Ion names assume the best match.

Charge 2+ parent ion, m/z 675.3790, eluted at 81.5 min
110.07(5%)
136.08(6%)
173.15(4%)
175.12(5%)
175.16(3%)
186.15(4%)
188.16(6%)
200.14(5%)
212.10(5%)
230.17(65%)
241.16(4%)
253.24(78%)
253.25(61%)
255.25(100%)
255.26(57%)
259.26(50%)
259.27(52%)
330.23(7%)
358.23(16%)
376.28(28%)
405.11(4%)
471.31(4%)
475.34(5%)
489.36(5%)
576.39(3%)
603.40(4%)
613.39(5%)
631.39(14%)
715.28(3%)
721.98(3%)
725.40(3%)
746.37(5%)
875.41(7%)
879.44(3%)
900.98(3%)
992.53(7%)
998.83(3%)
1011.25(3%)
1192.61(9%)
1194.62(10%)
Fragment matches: y(1) at 376.28, y(2) at 475.34, y(5) at 879.44, y(6) at 992.53, b(1) at 358.23, b(2) at 471.31, b(4) at 746.37, b(5) at 875.41, a(1) at 330.23, cleaved tag at 230.17
Ranked matches: {"(+229.16)-QIC(+57.02)DEVK(+229.16)": "90%"}
Modified residues: a TMT 6/10/11-plex tag on the N-terminus, carbamidomethylation on C3 and a TMT 6/10/11-plex tag on K7
Formula: C52[13C]8H102N12[15N]2O18S
Calculated monoisotopic mass: 1348.7426 Da
Matched intensity: 22%
Backbone bonds with an ion: 5 of 6
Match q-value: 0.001
Taxon: Mytilus galloprovincialis
Precursor neutral mass: 1348.743 Da
Residues whose order the peaks leave open: C3-D4

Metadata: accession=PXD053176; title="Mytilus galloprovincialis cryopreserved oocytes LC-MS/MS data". The analysed material came from Mytilus galloprovincialis. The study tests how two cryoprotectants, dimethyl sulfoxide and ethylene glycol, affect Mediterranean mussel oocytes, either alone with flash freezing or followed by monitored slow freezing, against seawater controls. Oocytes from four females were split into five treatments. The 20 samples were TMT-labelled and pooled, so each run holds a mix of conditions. The sample: material: oocytes; multiplexed conditions: seawater control, DMSO 1.5 M, ethylene glycol 1.5 M, each cryoprotectant with flash freezing or monitored slow freezing; fraction: 2. The protease used was trypsin. Spectra from LTQ Orbitrap Elite.